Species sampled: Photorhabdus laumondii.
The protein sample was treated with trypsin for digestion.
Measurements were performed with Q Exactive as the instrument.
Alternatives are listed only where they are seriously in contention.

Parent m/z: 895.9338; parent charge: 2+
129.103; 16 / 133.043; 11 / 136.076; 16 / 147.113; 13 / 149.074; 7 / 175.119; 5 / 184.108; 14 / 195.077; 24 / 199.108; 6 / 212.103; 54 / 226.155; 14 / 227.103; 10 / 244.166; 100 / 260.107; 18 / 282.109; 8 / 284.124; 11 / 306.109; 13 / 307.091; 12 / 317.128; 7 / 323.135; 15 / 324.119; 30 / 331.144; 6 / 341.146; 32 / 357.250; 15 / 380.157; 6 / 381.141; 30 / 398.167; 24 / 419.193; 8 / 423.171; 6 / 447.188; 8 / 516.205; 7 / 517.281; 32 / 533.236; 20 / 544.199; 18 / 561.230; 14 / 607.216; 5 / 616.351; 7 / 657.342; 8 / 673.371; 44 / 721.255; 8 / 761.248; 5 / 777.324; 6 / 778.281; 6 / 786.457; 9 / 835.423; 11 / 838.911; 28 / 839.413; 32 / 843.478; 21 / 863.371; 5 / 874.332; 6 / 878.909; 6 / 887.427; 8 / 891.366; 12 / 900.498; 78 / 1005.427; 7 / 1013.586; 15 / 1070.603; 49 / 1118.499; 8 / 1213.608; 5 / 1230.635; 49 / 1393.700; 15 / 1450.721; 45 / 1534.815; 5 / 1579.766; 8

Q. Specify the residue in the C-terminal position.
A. Lysine, symbol K.

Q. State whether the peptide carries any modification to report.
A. Yes. On the peptide: carbamidomethylation on C6 and carbamidomethylation on C14.

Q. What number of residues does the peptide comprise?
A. Residues: 17.

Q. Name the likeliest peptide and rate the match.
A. NPEGYC[Carbamidomethyl]GLGGIGVC[Carbamidomethyl]LPK, confident

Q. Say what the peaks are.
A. {"y1-H2O": 129.103, "imm(C(cam))": 133.043, "imm(Y)": 136.076, "y1": 147.113, "a2": 184.108, "b2-NH3": 195.077, "int(PE-CO)": 199.108, "b2": 212.103, "y2-H2O": 226.155, "int(PE)": 227.103, "y2": 244.166, "int(VC[Carbamidomethyl])": 260.107, "int(PEG)": 284.124, "int(GVC[Carbamidomethyl])": 317.128, "b3-H2O": 323.135, "b3-NH3": 324.119, "int(C[Carbamidomethyl]GL)": 331.144, "b3": 341.146, "y3": 357.250, "b4-H2O": 380.157, "b4-NH3": 381.141, "b4": 398.167, "int(PEGY)": 447.188, "y4": 517.281, "a5": 533.236, "b5-NH3": 544.199, "b5": 561.230, "int(PEGYC[Carbamidomethyl])": 607.216, "y5": 616.351, "y6": 673.371, "b6": 721.255, "b7": 778.281, "y7": 786.457, "y16^2": 838.911, "y16^2+i": 839.413, "y8": 843.478, "a8": 863.371, "precursor-NH3^2": 887.427, "b8": 891.366, "y9": 900.498, "y10": 1013.586, "y11": 1070.603, "b11": 1118.499, "y12-NH3": 1213.608, "y12": 1230.635, "y13": 1393.700, "y14": 1450.721, "y15": 1579.766}

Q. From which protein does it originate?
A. Peptide methionine sulfoxide reductase MsrA (msrA, Q7MYW1), residues 195 to 211.

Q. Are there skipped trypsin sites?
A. It has none.